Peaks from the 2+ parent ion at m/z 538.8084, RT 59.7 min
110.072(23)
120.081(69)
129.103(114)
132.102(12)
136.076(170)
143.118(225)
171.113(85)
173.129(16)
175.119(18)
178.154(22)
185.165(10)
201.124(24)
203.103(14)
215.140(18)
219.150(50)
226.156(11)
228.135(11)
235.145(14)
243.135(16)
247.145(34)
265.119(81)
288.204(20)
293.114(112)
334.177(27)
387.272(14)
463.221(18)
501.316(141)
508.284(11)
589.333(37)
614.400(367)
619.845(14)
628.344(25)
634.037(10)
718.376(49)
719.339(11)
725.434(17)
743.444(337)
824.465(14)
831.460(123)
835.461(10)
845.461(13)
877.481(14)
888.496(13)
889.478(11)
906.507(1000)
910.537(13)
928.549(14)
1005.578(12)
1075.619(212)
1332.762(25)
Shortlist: {"AVYEINVLR": 0.99}
PTMs: none
Molecular formula: C49H81N13O14
Calculated mass: 1075.6026 Da
Mass error: -0.3 ppm
Explained intensity: 73%
Protein: CUGBP Elav-like family member 1 (CELF1, Q92879)
Position in protein: 41-49
Precursor neutral mass: 1075.602 Da
Annotated peaks:
906.507  y7
614.400  y5
743.444  y6
143.118  a2
136.076  imm. Y
501.316  y4
293.114  internal YE
171.113  b2
265.119  internal YE-CO
334.177  b3
288.204  y2
463.221  b4
215.140  internal EI-CO
175.119  y1
725.434  y6-H2O
243.135  internal EI
387.272  y3
888.496  y7-H2O
1005.578  y8
228.135  internal IN
889.478  y7-NH3

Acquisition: Source species: Homo sapiens. The sample: strain: ECN90 beta-cell line; material: pancreatic beta cells; treatment: interferon-alpha; fraction: even HPLC fractions pool. Note that the peptides were measured with no protease digestion. Acquired on Q Exactive HF.